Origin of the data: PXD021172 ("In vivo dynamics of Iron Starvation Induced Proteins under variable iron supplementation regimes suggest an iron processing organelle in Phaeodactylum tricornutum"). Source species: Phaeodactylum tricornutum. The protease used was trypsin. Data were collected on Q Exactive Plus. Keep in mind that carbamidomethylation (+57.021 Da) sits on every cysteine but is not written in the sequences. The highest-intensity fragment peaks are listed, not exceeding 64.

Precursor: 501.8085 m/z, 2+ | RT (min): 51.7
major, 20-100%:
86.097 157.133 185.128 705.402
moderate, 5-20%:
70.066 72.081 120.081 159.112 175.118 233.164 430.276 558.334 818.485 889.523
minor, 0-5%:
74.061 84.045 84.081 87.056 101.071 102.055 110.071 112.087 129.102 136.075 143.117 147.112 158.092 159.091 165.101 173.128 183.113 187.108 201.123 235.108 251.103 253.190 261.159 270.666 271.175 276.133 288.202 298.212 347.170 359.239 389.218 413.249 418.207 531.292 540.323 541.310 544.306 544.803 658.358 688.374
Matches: {"IAIFQAALR": "very strong, 99%"}
Mods: none
Precursor error: +0.2 ppm
Share of listed intensity explained: 83%
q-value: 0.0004
Order not fixed by the main ion series: none
Peaks accounted for: y1+ = 175.118, y2+ = 288.202, y3+ = 359.239, y4+ = 430.276, y5+ = 558.334, y6+ = 705.402, y7+ = 818.485, y8+ = 889.523, b2+ = 185.128, b3+ = 298.212, y1-NH3+ = 158.092, y2-NH3+ = 271.175, y4-NH3+ = 413.249, y5-NH3+ = 541.310, y6-NH3+ = 688.374, a2+ = 157.133, internal IF-CO = 233.164, internal IF = 261.159, internal FQ = 276.133, internal FQA = 347.170, internal IFQ = 389.218, internal FQAA = 418.207, immonium Q-NH3 = 84.045, immonium L/I = 86.097, immonium Q = 101.071, immonium R-NH3 = 112.087, immonium F = 120.081